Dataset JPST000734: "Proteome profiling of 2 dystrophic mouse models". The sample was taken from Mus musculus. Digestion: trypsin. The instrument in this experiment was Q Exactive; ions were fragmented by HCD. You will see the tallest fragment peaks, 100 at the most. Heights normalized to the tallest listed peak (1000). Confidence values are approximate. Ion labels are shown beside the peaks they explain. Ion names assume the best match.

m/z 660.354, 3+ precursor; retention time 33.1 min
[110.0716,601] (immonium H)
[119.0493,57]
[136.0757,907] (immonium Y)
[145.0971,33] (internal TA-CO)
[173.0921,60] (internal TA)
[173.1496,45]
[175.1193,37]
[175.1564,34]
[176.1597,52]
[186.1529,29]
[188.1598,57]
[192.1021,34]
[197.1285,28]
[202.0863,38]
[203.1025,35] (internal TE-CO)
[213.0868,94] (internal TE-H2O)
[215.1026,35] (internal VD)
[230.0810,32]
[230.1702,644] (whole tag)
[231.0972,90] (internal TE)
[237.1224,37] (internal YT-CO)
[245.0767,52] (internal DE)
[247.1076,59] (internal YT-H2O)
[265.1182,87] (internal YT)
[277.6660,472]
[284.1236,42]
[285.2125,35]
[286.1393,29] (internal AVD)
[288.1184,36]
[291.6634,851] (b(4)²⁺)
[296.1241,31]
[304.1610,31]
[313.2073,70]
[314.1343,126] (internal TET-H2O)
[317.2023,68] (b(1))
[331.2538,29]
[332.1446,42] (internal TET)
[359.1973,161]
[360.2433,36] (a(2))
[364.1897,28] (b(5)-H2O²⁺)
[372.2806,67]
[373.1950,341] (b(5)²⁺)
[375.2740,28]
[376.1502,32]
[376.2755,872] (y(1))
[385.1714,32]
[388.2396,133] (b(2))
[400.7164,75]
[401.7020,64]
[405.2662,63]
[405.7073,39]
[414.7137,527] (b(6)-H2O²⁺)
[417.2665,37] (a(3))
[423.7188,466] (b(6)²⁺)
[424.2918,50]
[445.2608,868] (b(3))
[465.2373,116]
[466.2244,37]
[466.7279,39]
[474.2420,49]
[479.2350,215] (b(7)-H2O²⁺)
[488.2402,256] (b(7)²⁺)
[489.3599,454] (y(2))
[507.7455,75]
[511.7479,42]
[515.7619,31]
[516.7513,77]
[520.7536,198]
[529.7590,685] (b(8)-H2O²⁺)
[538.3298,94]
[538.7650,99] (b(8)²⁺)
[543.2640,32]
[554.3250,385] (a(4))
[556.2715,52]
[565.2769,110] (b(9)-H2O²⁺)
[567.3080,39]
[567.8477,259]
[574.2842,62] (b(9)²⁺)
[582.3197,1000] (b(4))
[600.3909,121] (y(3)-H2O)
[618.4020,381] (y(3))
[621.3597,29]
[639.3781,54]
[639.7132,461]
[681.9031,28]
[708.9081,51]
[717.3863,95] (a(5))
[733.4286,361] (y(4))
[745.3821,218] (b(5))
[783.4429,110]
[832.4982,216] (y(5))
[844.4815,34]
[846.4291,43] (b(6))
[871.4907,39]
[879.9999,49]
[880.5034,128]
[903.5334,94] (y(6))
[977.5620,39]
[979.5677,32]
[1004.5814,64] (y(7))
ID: (+229.16)-SAGHYTETAVDEIK(+229.16)
ID confidence: 0.99
Modifications: a TMT 6/10/11-plex tag on the N-terminus and a TMT 6/10/11-plex tag on K14 | Formula: C81[13C]8H141N19[15N]2O29 | Calculated mass: 1978.0413 Da | Matched intensity: 75% | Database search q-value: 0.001 | Protein: SRSF protein kinase 3 (Srpk3, Q9Z0G2) | Location: 111-124